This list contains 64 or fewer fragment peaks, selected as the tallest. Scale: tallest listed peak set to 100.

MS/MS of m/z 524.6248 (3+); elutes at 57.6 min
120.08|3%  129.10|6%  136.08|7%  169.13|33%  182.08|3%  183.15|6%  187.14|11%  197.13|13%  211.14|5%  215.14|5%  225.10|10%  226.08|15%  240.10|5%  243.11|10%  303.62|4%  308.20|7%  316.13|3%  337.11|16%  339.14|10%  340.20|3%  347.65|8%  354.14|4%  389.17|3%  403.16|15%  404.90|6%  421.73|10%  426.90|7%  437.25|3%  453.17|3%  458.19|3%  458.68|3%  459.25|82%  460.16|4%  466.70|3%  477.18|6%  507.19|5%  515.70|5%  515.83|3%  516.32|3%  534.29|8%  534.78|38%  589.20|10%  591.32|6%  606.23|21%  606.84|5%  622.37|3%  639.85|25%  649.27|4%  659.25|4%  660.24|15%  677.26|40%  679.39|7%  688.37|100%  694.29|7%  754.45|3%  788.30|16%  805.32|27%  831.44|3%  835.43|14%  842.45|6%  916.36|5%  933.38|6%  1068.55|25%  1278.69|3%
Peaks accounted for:
182.08	y1+ +Y
437.25	y3+ +VR
622.37	y5+ +GK
679.39	y6+ +G
340.20	y6++
842.45	y7+ +Y
421.73	y7++
1068.55	y9+ +PE
534.78	y9++
591.32	y10++ +L
1278.69	y11+ +P
639.85	y11++
426.90	y11+++
688.37	y12++ +P
459.25	y12+++
197.13	b2+ +PV
169.13	a2+
308.20	int PPL
534.29	int PPLPE
136.08	imm. Y
Proposed sequence: PVPPLPEYGGKVRY
Match confidence: 99%
Elemental formula: C75H114N18O19
Monoisotopic mass: 1570.8508 Da
Bond coverage: 9 of 13
Protein match: ATP synthase peripheral stalk subunit b, mitochondrial (ATP5PB, P24539)

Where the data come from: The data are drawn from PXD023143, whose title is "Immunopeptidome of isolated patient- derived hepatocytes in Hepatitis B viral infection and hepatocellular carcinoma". organism=Homo sapiens. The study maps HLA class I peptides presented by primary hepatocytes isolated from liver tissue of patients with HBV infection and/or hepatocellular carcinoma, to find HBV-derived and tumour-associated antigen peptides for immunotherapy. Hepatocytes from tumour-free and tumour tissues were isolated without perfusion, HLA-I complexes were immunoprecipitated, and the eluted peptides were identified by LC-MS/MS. The sample: extract: HLA-I bound peptides (immunoprecipitation). Digestion enzyme: none used. The instrument was Orbitrap Fusion Lumos, and the fragmentation method was HCD.